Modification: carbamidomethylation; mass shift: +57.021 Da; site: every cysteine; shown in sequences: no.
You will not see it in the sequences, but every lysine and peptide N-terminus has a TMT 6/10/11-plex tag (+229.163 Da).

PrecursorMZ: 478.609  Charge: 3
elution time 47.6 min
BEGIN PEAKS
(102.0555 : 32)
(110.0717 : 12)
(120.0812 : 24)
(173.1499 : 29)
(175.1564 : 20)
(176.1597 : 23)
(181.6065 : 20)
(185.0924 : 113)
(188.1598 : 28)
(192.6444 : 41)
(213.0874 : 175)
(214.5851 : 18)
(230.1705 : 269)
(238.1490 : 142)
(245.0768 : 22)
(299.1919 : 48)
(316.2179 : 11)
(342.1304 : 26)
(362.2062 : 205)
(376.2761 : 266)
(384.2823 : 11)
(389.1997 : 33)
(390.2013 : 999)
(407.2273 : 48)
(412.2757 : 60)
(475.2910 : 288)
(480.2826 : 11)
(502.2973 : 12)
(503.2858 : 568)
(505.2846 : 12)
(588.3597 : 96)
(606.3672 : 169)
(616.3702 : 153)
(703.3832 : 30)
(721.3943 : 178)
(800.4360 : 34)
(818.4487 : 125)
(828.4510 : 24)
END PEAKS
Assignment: CIIPN[Deamidated]ETK, 50% / CLIPN[Deamidated]ETK, 50%
I/L variants: identical fragment masses.
Measured neutral mass: 1432.805 Da
Peak labels, taking the likeliest candidate:
BEGIN PEAKS
(102.0555 : 32) E immonium
(110.0717 : 12) ?
(120.0812 : 24) ?
(173.1499 : 29) ?
(175.1564 : 20) ?
(176.1597 : 23) ?
(181.6065 : 20) ?
(185.0924 : 113) int(PN[Deamidated]-CO)
(188.1598 : 28) ?
(192.6444 : 41) ?
(213.0874 : 175) int(PN[Deamidated])
(214.5851 : 18) ?
(230.1705 : 269) intact tag
(238.1490 : 142) ?
(245.0768 : 22) int(N[Deamidated]E)
(299.1919 : 48) ?
(316.2179 : 11) ?
(342.1304 : 26) int(PN[Deamidated]E)
(362.2062 : 205) a1
(376.2761 : 266) y1
(384.2823 : 11) ?
(389.1997 : 33) ?
(390.2013 : 999) b1
(407.2273 : 48) ?
(412.2757 : 60) ?
(475.2910 : 288) a2
(480.2826 : 11) ?
(502.2973 : 12) ?
(503.2858 : 568) b2
(505.2846 : 12) ?
(588.3597 : 96) y3-H2O
(606.3672 : 169) y3
(616.3702 : 153) b3
(703.3832 : 30) y4-H2O
(721.3943 : 178) y4
(800.4360 : 34) y5-H2O
(818.4487 : 125) y5
(828.4510 : 24) b5
END PEAKS

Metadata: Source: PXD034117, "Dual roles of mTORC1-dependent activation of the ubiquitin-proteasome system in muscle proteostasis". Material from Mus musculus was analysed. Experimental condition: material: skeletal muscle. Protease used: trypsin. The peptides were measured on Q Exactive HF.